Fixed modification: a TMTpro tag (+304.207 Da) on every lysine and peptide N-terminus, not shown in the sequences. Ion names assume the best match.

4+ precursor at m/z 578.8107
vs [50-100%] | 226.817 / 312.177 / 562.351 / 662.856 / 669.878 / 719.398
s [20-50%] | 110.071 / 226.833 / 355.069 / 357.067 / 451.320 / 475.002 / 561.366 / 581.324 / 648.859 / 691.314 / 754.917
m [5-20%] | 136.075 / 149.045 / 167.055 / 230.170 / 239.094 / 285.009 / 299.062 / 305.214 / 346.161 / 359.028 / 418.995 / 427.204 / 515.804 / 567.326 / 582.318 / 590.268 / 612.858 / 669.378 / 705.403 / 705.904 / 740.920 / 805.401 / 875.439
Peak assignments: 110.071 H immonium, 136.075 Y immonium, 305.214 cleaved tag, 312.177 y2, 346.161 y5 2+, 427.204 y3, 515.804 b6 2+, 581.324 b7 2+, 590.268 y4, 662.856 b8 2+, 691.314 y5, 719.398 b9 2+, 754.917 b10 2+, 875.439 y7
What it could be:
1. VEIRPMMYLALTYDHR | 99%
Elemental formula: C98[13C]7H167N25[15N]2O27S2; Monoisotopic mass: 2311.2142 Da; Explained intensity: 39%; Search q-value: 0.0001; Species: Bdellovibrio bacteriovorus

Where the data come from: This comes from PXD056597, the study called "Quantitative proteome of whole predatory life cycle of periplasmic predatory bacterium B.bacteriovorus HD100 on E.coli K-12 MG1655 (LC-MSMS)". The sample material stems from Bdellovibrio bacteriovorus HD100. Recorded for this sample: strain: HD100 and K-12 MG1655; material: cell pellet; genotype: wild type; medium: Ca/HEPES buffer. The enzyme used for digestion was trypsin. MS instrument: Orbitrap Fusion Lumos.